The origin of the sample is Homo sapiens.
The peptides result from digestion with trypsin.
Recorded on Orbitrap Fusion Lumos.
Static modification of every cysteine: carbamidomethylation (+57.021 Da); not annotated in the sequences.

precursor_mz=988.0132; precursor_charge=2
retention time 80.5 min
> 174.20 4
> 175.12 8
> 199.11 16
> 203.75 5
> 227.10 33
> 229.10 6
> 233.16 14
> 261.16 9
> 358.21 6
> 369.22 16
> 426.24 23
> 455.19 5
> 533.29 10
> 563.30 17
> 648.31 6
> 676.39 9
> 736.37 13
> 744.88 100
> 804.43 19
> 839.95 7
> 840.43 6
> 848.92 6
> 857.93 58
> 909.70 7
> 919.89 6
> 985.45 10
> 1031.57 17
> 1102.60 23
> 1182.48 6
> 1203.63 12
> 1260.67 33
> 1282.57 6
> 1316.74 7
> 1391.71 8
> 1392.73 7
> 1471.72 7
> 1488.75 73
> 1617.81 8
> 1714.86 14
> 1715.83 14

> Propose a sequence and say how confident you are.
FLPEPMGTANIQLHGPPR (0.99)

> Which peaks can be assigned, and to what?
{"y14++": 744.88, "y14": 1488.75, "y16++": 857.93, "y12": 1260.67, "int(PE)": 227.10, "y10": 1102.60, "y4": 426.24, "y7": 804.43, "y5": 563.30, "y9": 1031.57, "y3": 369.22, "int(PE-CO)": 199.11, "y16": 1714.86, "a2": 233.16, "y14-NH3++": 736.37, "y11": 1203.63, "y6": 676.39, "b2": 261.16, "y15": 1617.81, "y1": 175.12, "y13": 1391.71, "y14-NH3": 1471.72, "y16-H2O++": 848.92, "int(PM)": 229.10, "b3": 358.21, "int(PEPM)": 455.19}